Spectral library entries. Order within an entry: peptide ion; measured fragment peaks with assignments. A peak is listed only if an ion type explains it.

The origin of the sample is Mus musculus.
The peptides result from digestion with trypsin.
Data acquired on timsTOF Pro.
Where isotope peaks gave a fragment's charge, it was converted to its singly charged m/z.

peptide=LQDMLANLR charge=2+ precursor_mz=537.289
[832.430, 100%] = y7
[586.363, 38%] = y5
[717.407, 31%] = y6
[473.275, 17%] = y4
[943.458, 10%] = y8-17
[357.171, 8%] = b3
[340.153, 6%] = b3-17
[402.247, 5%] = y3
[471.741, 5%] = y8-18^2
[815.406, 4%] = y7-17
[528.275, 4%] = precursor-18^2
[471.185, 3%] = b4-17
Probability correct: 0.99

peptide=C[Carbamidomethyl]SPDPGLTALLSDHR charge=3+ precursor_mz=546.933
[627.320, 100%] = y5
[912.491, 75%] = y8
[740.403, 73%] = y6
[1179.646, 71%] = y11
[811.442, 62%] = y7
[514.235, 59%] = y4
[312.176, 49%] = y2
[614.221, 32%] = b6
[727.305, 24%] = b7
[1082.596, 17%] = y10
[810.347, 14%] = b8-18
[460.148, 14%] = b4
[367.159, 12%] = int PDPG
[1391.729, 11%] = y13
[1025.571, 10%] = y9
[480.244, 9%] = int PDPGL
[553.334, 8%] = int PGLTAL
[1161.629, 8%] = y11-18
[427.202, 7%] = y3
[609.312, 7%] = y5-18
[440.248, 6%] = int PGLTA
[899.389, 6%] = b9
[699.314, 6%] = a7
[497.210, 5%] = y4-17
[1294.672, 5%] = y12
[248.067, 5%] = b2
[610.298, 5%] = y5-17
[369.213, 5%] = int PGLT
Probability correct: 0.99